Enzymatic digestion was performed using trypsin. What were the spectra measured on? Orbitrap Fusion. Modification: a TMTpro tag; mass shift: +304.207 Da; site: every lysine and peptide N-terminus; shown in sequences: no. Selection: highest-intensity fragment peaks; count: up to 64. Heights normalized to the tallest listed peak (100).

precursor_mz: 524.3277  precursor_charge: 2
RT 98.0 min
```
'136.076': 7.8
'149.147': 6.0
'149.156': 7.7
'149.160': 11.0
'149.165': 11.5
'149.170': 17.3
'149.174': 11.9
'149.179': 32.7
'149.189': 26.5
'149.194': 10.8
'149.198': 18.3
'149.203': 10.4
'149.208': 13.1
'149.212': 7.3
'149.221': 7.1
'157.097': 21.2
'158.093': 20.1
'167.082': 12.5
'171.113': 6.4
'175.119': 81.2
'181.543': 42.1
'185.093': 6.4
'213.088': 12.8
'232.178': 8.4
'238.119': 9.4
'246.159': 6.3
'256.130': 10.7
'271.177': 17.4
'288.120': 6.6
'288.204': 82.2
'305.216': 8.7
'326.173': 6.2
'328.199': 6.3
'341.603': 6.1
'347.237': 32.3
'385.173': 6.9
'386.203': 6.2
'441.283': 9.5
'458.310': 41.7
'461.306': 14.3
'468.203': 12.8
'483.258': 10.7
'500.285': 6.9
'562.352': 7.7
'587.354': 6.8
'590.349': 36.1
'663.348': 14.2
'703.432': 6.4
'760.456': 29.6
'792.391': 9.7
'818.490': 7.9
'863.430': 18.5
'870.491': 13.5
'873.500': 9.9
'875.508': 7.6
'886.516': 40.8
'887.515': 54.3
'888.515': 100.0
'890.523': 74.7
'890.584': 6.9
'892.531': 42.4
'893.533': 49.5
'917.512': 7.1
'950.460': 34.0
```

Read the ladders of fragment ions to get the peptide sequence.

The 2+ precursor ion, m/z 524.3277, has neutral mass 1046.641 Da.

y series | from C-terminus | start H2O + H+ (19.018):
y1 175.119: +156.101 = R
y2 288.204: +113.085 = L/I
y4 458.310: +170.106 = possibly A + V, or G + L/I
y5 587.354: +129.044 = E
Gap between the last y ion and the whole peptide (MH+): 460.29 = possibly R, or G + V, after taking off the terminal +304.21

b ladder, read from the N-terminal end, beginning with a proton (1.007):
b? 461.306: +460.299 = possibly R, or G + V, after taking off the terminal +304.21
b? 590.349: +129.043 = E
b? 703.432: +113.083 = L/I
b? 760.456: +57.024 = G
Subtract the last b ion from the whole peptide (MH+, less water): 269.18 = possibly L/I + R

Result: [460.299 Da]ELGLR, incomplete where a mass is shown. Read L as L or I.

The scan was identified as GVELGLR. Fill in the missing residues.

- (tmtpro)-GV: calculated 460.297, observed 460.299
Calculated mass 1046.641 Da; observed 1046.641 Da.

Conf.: 90%
Assignments: y2 288.204; y1 175.119; y4 458.310; b3 590.349; b5 760.456; y1-17 158.093; y2-17 271.177; b2 461.306; y4-17 441.283; tag ion 305.216; a3 562.352; y5 587.354; b4 703.432; y3-17 328.199